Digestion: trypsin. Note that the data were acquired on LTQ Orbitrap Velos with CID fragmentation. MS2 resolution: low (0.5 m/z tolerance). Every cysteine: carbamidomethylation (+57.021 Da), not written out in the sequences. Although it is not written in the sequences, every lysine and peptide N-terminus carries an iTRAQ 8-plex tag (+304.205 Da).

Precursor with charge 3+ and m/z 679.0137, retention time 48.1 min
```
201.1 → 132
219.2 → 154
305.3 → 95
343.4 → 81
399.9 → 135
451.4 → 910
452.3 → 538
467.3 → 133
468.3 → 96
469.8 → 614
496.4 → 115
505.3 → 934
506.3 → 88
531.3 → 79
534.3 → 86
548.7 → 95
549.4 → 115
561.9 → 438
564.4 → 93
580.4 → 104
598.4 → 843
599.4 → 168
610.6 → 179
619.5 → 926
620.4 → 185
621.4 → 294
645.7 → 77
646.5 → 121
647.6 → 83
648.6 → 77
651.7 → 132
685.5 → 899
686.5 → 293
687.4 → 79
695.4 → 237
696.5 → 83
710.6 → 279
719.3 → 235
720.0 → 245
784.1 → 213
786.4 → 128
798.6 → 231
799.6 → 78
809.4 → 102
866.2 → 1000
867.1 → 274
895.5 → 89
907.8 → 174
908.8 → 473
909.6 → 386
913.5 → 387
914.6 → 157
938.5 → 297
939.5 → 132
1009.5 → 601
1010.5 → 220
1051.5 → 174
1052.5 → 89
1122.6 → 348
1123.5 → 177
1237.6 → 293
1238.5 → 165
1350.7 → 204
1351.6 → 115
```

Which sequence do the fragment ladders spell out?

The precursor ion at m/z 679.0137 carries charge 3+, so its neutral mass is 2034.019 Da.

y ions, from the C-terminus, starting at water plus a proton (19.018):
y1 451.4: +432.4 = K(+304.21)
y2 598.4: +147.0 = a gap consistent with F, or M(+15.99)
y3 685.5: +87.1 = S
y4 798.6: +113.1 = L/I
y5 913.5: +114.9 = D
Gap from the last y ion to MH+: 1121.5 = an open gap

b series, read from the N-terminus, starting from a proton (1.007):
b? 695.4: +694.4 = an open gap
b? 809.4: +114.0 = N
b? 938.5: +129.1 = E
b? 1009.5: +71.0 = A
b? 1122.6: +113.1 = L/I
b? 1237.6: +115.0 = D
b? 1350.7: +113.1 = L/I
Taking water and the last b ion from MH+ leaves 666.3 = an open gap

Sequence with mass gaps: [gap 694.4]NEALDLS[gap 147.0]K. L = Leu or Ile.

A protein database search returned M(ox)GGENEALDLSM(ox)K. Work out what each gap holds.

694.4 Da is (itraq8)-M(ox)GGE, whose residues add up to 694.326.
147.0 Da is M(ox), whose residues add up to 147.035.
Total: 2034.022 Da calculated, 2034.019 Da from the precursor.

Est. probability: 0.99
Peak labels:
505.3: b7^2+
619.5: b9^2+
451.4: y1
685.5: y3
598.4: y2
469.8: b6^2+
1009.5: b7
561.9: b8^2+
913.5: y5
1122.6: b8
938.5: b6
686.5: y3 isotope
1237.6: b9
710.6: b11-18^2+
695.4: b4
719.3: b11^2+
798.6: y4
1010.5: b7 isotope
1350.7: b10
1123.5: b8 isotope
599.4: y2 isotope
1238.5: b9 isotope
914.6: y5 isotope
399.9: y4^2+
939.5: b6 isotope
496.4: b7-18^2+
1351.6: b10 isotope
549.4: y7^2+
580.4: y2-18
809.4: b5
895.5: y5-18
696.5: b4 isotope
343.4: y3^2+
799.6: y4 isotope